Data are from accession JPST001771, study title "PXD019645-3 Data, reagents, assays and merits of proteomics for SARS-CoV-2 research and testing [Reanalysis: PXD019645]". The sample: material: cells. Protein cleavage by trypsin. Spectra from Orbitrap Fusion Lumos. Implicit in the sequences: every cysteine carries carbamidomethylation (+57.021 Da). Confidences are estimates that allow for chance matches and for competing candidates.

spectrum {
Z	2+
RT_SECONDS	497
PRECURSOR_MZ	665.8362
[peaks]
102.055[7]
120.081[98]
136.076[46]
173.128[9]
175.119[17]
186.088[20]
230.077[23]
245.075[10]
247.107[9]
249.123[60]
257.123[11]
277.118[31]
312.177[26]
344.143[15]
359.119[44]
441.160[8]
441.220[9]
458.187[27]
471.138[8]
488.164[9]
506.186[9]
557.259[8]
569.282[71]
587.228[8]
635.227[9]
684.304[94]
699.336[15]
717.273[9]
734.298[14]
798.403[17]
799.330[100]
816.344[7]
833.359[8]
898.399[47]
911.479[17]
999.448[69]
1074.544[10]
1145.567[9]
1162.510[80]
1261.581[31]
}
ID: GQAYIVSSGFSSK, probable
Chemical formula: C59H91N15O20 | Explained intensity: 22% | Backbone bonds with an ion: 5 of 12 | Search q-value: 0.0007 | Measured neutral mass: 1329.658 Da
Ions assigned: 120.081: F immonium, 136.076: Y immonium, 186.088: b2, 798.403: y8, 911.479: y9, 699.336: y7, 257.123: b3, 1074.544: y10, 1145.567: y11